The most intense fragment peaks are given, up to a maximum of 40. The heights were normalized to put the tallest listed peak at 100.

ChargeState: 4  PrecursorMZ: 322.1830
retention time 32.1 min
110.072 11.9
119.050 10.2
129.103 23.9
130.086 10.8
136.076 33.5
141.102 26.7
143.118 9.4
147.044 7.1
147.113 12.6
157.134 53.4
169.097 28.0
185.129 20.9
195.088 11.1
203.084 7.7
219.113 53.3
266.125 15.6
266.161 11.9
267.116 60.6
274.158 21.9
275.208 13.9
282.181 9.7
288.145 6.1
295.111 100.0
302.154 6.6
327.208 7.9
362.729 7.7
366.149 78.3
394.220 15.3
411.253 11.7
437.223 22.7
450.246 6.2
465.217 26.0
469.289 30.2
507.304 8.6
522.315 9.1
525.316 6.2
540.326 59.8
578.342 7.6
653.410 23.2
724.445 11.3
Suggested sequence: YMAVPALAGHKK
Posterior probability: 99%
Other candidates: none found
Calculated monoisotopic mass: 1284.7013 Da | Error: +1.3 ppm | Matched intensity: 84% | Bonds covered: 9 of 11 | Protein match: Epidermal growth factor-like protein 6 (EGFL6, Q8IUX8) | Measured neutral mass: 1284.703 Da
What each peak is: 147.113 y1 | 275.208 y2 | 469.289 y4 | 540.326 y5 | 653.410 y6 | 327.208 y6^2+ | 724.445 y7 | 362.729 y7^2+ | 411.253 y8^2+ | 295.111 b2 | 366.149 b3 | 465.217 b4 | 129.103 y1-H2O | 130.086 y1-NH3 | 267.116 a2 | 437.223 a4 | 141.102 internal PA-CO | 157.134 internal AL-CO | 169.097 internal PA | 185.129 internal AL | 195.088 internal GH | 203.084 internal MA | 266.125 internal AGH | 266.161 internal HK | 282.181 internal PAL | 302.154 internal MAV | 394.220 internal AGHK | 110.072 imm H | 136.076 imm Y

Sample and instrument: The biological source of the sample is Homo sapiens. Fragmentation was done with HCD.